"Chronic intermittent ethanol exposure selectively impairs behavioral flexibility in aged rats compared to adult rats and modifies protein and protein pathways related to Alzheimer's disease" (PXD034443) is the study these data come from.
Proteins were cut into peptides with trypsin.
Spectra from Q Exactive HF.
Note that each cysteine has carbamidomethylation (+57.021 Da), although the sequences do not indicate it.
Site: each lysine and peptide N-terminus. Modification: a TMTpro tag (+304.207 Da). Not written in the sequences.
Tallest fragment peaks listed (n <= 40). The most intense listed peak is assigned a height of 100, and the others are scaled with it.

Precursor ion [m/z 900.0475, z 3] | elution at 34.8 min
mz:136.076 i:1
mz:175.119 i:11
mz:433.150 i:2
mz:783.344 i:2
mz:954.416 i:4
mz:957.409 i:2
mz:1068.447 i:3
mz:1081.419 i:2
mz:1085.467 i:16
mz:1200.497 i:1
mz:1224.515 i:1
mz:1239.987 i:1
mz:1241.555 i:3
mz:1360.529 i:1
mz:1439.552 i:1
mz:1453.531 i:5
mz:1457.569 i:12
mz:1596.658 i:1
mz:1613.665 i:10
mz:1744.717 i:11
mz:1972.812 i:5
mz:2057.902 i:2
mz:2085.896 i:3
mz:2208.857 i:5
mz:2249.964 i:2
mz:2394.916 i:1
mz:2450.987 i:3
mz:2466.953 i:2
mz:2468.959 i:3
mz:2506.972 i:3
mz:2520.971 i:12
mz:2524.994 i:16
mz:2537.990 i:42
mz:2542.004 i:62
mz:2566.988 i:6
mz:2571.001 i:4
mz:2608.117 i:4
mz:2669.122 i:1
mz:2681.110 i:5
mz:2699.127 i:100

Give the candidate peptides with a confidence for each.
GESCSEMRPCDQSSGLYCDR (99%)

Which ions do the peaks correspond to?
ion	m/z
imm(Y)	136.076
y1	175.119
y3-NH3	433.150
y6	783.344
b6	954.416
y8	957.409
y9-NH3	1068.447
y10	1200.497
b8	1241.555
y11	1360.529
y12	1457.569
b11	1613.665
y14	1744.717
b15	1972.812
a16	2057.902
b16	2085.896
b19-NH3	2506.972

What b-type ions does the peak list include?
b6, b8, b11, b15 and b16.

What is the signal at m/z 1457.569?
The signal at m/z 1457.569 corresponds to y12, namely the last 12 residues (PCDQSSGLYCDR), charge 1+.

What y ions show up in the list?
y1, y6, y8, y10, y11, y12 and y14.

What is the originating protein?
CCN family member 3 (Ccn3, Q9QZQ5), residues 66 to 85.